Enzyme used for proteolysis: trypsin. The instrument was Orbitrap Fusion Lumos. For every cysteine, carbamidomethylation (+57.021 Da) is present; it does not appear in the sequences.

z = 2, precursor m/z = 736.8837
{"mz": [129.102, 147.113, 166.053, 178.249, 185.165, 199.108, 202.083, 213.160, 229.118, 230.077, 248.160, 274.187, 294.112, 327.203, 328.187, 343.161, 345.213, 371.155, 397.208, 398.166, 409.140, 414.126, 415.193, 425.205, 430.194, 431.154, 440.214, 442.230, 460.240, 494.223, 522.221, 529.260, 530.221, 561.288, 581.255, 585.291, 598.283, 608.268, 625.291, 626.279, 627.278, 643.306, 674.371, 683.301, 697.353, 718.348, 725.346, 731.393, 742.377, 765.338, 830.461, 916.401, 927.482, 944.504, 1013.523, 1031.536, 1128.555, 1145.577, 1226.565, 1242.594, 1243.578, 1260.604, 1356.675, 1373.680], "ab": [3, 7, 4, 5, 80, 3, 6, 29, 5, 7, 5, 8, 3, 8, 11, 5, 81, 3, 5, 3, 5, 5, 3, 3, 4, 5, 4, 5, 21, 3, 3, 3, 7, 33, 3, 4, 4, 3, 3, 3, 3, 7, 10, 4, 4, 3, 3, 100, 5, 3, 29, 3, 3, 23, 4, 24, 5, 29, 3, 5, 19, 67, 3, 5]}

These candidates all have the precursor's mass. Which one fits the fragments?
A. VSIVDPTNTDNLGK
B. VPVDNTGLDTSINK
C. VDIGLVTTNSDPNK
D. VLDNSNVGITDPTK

Answer: D, VLDNSNVGITDPTK. Matches among the b and y ions: 3 for A, 2 for B, 4 for C and 21 for D.

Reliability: almost certain
Ion assignments:
129.102 → y1-H2O
147.113 → y1
185.165 → a2
199.108 → internal PT
202.083 → internal NS
213.160 → b2
229.118 → internal LD
230.077 → internal DN
248.160 → y2
327.203 → y3-H2O
328.187 → b3
343.161 → internal LDN
345.213 → y3
415.193 → internal NSNV
425.205 → b4-NH3
430.194 → internal LDNS
431.154 → internal DNSN
442.230 → b4
460.240 → y4
529.260 → b5
561.288 → y5
625.291 → b6-H2O
626.279 → b6-NH3
643.306 → b6
674.371 → y6
725.346 → b7-NH3
731.393 → y7
742.377 → b7
830.461 → y8
927.482 → y9-NH3
944.504 → y9
1013.523 → b10
1031.536 → y10
1128.555 → b11
1145.577 → y11
1242.594 → y12-H2O
1243.578 → y12-NH3
1260.604 → y12
1356.675 → y13-NH3
1373.680 → y13